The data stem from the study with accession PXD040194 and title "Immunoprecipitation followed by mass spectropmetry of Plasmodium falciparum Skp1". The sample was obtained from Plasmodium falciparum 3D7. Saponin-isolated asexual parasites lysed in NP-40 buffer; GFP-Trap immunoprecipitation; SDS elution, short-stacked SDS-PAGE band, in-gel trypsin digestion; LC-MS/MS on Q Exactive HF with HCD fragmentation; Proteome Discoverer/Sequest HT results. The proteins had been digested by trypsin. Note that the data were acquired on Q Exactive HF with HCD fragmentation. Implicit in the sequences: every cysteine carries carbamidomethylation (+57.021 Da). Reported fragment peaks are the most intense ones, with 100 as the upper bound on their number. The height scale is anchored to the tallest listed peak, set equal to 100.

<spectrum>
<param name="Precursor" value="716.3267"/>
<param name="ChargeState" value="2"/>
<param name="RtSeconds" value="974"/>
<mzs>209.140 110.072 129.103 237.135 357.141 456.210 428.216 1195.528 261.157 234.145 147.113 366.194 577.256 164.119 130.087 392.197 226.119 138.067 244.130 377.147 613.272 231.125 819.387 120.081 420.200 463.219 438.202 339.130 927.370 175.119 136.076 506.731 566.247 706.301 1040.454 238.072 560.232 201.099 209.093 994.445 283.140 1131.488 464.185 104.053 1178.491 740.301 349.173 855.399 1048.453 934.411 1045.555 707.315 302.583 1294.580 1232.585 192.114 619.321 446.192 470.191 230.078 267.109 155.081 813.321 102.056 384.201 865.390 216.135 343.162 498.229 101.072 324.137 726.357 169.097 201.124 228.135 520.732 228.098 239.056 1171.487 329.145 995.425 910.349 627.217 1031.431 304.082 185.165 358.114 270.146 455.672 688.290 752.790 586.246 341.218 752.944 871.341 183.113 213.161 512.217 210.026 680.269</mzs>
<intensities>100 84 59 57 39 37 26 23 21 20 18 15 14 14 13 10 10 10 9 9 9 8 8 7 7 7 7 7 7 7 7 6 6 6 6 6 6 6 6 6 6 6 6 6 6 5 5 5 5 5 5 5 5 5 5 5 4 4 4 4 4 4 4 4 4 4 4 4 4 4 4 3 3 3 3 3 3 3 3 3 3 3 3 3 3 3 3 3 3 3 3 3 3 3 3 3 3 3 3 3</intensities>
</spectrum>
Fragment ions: 147.11 y_1 +K | 234.15 y_2 +S | 349.17 y_3 +D | 463.22 y_4 +N | 577.26 y_5 +N | 706.30 y_6 +E | 819.39 y_7 +L | 934.41 y_8 +D | 1048.45 y_9 +N | 1195.53 y_10 +F | 1294.58 y_11 +V | 237.14 b_2 +HV | 384.20 b_3 +F | 613.27 b_5 +ND | 726.36 b_6 +L | 855.40 b_7 +E | 129.10 y_1-H2O | 130.09 y_1-NH3 | 216.14 y_2-H2O | 446.19 y_4-NH3 | 560.23 y_5-NH3 | 688.29 y_6-H2O | 1031.43 y_9-NH3 | 1178.49 y_10-NH3 | 366.19 b_3-H2O | 209.14 a_2 | 707.32 parent-H2O++ | 230.08 int(ND) | 343.16 int(NDL) | 377.15 int(FND) | 102.06 immonium E | 110.07 immonium H | 120.08 immonium F
Match: HVFNDLENNDSK
Assignment confidence: high
Chemical formula: C60H90N18O23 | Calculated mass: 1430.6426 Da | Intensity explained: 55% | Protein's organism: Plasmodium falciparum | Neutral mass: 1430.639 Da